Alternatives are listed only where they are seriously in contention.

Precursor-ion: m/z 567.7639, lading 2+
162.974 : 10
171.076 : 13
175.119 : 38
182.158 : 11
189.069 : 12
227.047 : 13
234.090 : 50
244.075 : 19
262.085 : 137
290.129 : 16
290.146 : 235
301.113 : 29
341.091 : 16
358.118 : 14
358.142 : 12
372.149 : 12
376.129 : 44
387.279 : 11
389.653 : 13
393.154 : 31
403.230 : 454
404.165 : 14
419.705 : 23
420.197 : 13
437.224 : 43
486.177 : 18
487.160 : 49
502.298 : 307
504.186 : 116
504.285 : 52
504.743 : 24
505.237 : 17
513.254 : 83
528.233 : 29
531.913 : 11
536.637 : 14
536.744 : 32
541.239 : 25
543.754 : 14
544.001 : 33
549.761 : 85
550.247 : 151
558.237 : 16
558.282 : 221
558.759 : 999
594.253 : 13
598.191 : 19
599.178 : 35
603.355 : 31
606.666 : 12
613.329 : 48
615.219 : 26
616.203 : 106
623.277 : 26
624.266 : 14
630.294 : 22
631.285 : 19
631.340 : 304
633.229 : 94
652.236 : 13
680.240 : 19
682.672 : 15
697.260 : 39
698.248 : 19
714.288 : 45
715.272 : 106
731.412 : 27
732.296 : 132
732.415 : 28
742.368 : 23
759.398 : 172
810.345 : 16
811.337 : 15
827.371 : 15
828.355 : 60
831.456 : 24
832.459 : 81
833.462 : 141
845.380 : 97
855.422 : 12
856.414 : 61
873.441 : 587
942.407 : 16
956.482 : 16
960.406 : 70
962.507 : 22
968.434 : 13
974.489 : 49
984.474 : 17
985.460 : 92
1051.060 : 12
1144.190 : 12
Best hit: C[+57.0215]TNQEVIDR (near certain, 99%)
Modifications: carbamidomethylation on C1
Molecular formula: C44H75N15O18S
Theoretical neutral mass: 1133.5135 Da
Matched intensity: 71%
Bond coverage: 8 of 8
From protein: Probable malate:quinone oxidoreductase 1 (mqo1, P65421)
Order not fixed by the main ion series: none
Labelled peaks:
- 558.759: p-H2O++
- 873.441: y7
- 403.230: y3
- 502.298: y4
- 631.340: y5
- 290.146: y2
- 759.398: y6
- 262.085: b2
- 732.296: b6
- 504.186: b4
- 715.272: b6-NH3
- 616.203: b5-NH3
- 845.380: b7
- 633.229: b5
- 960.406: b8
- 856.414: y7-NH3
- 828.355: b7-NH3
- 234.090: a2
- 487.160: b4-NH3
- 974.489: y8
- 613.329: y5-H2O
- 714.288: b6-H2O
- 376.129: b3
- 437.224: y7++
- 175.119: y1
- 615.219: b5-H2O
- 742.368: y6-NH3
- 244.075: b2-H2O
- 486.177: b4-H2O
- 956.482: y8-H2O
- 827.371: b7-H2O
- 358.118: b3-H2O
- 372.149: int. NQE

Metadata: The biological source of the sample is Staphylococcus aureus. Sample conditions: strain: USA300 JE2; material: cells; medium: tryptic soy agar with 100 mM MgCl2; time: 24 h growth; extract: streptavidin enrichment of probe-labelled proteins. Proteins were cut into peptides with trypsin. How were the spectra acquired? On LTQ Orbitrap, using CID.